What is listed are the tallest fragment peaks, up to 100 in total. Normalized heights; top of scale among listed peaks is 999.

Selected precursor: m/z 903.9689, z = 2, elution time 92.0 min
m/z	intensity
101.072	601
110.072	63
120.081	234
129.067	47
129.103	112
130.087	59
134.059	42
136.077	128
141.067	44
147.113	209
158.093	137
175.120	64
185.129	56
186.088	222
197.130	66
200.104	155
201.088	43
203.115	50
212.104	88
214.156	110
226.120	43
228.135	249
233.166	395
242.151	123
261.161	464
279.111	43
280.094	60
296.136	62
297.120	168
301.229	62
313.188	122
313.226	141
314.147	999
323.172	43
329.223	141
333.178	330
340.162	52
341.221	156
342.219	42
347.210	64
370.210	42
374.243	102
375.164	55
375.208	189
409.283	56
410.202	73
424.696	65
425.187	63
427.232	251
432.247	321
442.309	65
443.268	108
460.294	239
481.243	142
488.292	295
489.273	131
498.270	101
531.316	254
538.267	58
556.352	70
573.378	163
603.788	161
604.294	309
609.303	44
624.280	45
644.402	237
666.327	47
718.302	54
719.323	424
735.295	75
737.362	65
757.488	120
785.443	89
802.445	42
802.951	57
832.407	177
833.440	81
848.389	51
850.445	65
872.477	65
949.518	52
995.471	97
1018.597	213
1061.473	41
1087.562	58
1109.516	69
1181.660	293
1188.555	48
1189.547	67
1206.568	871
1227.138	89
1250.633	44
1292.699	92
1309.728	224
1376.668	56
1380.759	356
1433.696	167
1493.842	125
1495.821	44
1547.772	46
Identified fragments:
  101.072 a1
  110.072 imm. H
  129.103 y1-H2O
  130.087 y1-NH3
  147.113 y1
  214.156 a2
  242.151 b2
  374.243 y3
  488.292 y4
  603.788 b10 2+
  1188.555 b10-H2O
  1189.547 b10-NH3
  1206.568 b10
  1433.696 b12
  1547.772 y13-H2O
Match: QLHVM(ox)DETHVINQVK, likely, 80%; alternatively QLVHM(ox)DETHVINQVK, long shot, 10%
Likely interfering peptide: NAQLAQYNFILVVGEK/2 at m/z 903.99, with b2 186.088, b3 314.147, y3 333.178, b4 427.232, y4 432.247, b5 498.270, y5 531.316, y6 644.402, y7 757.488, y9 1018.597, y10 1181.660, y11 1309.728, y12 1380.759, y13 1493.842

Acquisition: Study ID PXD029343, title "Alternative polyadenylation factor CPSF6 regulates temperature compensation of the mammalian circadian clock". Sample species: Homo sapiens. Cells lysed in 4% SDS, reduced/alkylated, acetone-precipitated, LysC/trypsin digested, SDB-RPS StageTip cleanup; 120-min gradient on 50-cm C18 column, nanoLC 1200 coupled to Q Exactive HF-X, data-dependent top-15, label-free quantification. Recorded for this sample: strain: U-2 OS; material: cells. For digestion, trypsin was used. MS/MS fragmentation: HCD.